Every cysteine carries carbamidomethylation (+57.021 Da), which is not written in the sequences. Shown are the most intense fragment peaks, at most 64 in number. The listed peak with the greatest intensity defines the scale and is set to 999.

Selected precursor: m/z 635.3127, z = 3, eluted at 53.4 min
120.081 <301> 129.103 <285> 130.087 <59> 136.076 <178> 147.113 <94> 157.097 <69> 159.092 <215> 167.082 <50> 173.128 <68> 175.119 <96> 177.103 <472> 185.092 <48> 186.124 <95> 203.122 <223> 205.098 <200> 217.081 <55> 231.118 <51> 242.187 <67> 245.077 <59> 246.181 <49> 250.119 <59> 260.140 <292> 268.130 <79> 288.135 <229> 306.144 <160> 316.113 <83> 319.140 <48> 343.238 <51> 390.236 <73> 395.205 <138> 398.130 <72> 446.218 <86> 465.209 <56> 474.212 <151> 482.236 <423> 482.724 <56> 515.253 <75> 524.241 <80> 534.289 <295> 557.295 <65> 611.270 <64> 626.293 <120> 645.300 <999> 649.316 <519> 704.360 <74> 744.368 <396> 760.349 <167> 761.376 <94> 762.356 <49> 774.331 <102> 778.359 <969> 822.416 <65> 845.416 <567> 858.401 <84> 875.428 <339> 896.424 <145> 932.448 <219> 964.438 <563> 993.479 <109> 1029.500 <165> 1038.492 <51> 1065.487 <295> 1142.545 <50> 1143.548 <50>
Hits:
- LKDEAFGNPSTVYSYGR - secure, 99%
Formula: C85H126N22O28
Monoisotopic mass: 1902.9112 Da
Precursor error: +2.7 ppm
Observed mass: 1902.916 Da
Cleavage: one end was not made by the enzyme
Order not shown by the fragments: L1-K2, D3-A5, Y15-G16
Ion assignments: 120.081 (imm F), 136.076 (imm Y), 175.119 (y(1)), 242.187 (b(2)), 316.113 (DEA internal), 319.140 (FGN internal), 395.205 (y(3)), 465.209 (y(4)-NH3), 482.236 (y(4)), 515.253 (y(9)²⁺), 557.295 (b(5)), 645.300 (y(5)), 704.360 (b(6)), 744.368 (y(6)), 761.376 (b(7)), 845.416 (y(7)), 858.401 (b(8)-NH3), 875.428 (b(8)), 932.448 (y(8)), 1029.500 (y(9)), 1142.545 (b(11)-H2O), 1143.548 (y(10))

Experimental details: Material from Moorella thermoacetica ATCC 39073 was analysed. Recorded for this sample: strain: ATCC 39073. The enzyme used for digestion was trypsin. The fragmentation method was HCD, and the measurements were made on Orbitrap Fusion Lumos.